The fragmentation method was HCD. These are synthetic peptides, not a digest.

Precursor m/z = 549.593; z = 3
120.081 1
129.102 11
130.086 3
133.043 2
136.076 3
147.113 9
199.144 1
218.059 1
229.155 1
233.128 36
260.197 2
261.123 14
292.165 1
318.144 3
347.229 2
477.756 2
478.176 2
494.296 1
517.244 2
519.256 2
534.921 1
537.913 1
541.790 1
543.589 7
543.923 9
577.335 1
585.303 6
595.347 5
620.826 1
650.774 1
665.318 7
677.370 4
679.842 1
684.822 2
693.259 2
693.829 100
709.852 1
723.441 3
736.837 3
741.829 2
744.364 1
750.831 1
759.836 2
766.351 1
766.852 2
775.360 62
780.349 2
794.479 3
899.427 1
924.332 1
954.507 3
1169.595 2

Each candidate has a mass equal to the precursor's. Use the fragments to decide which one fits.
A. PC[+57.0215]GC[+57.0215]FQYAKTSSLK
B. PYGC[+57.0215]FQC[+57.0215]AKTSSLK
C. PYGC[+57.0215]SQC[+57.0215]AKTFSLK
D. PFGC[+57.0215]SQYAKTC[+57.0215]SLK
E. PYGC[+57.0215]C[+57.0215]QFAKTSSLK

C
Totals of matched b and y ions: 6 for A, 13 for B, 22 for C, 6 for D and 13 for E.

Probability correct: 0.99
Peak annotations: {"immonium F": 120.081, "y(1)-H2O": 129.102, "y(1)-NH3": 130.086, "immonium C(cam)": 133.043, "immonium Y": 136.076, "y(1)": 147.113, "int GC[+57.0215]": 218.059, "a(2)": 233.128, "y(2)": 260.197, "b(2)": 261.123, "b(3)": 318.144, "y(3)": 347.229, "y(8)^2": 477.756, "b(4)": 478.176, "y(4)": 494.296, "y(13)^3": 517.244, "y(9)^2": 541.790, "p-H2O^3": 543.589, "p-NH3^3": 543.923, "y(5)-H2O": 577.335, "y(10)^2": 585.303, "y(5)": 595.347, "b(11)^2": 650.774, "y(11)^2": 665.318, "y(12)-H2O^2": 684.822, "b(6)": 693.259, "y(12)^2": 693.829, "y(6)": 723.441, "b(13)-H2O^2": 741.829, "b(13)^2": 750.831, "y(13)-H2O^2": 766.351, "y(13)-NH3^2": 766.852, "y(13)^2": 775.360, "y(7)": 794.479, "b(8)": 924.332, "y(8)": 954.507, "y(10)": 1169.595}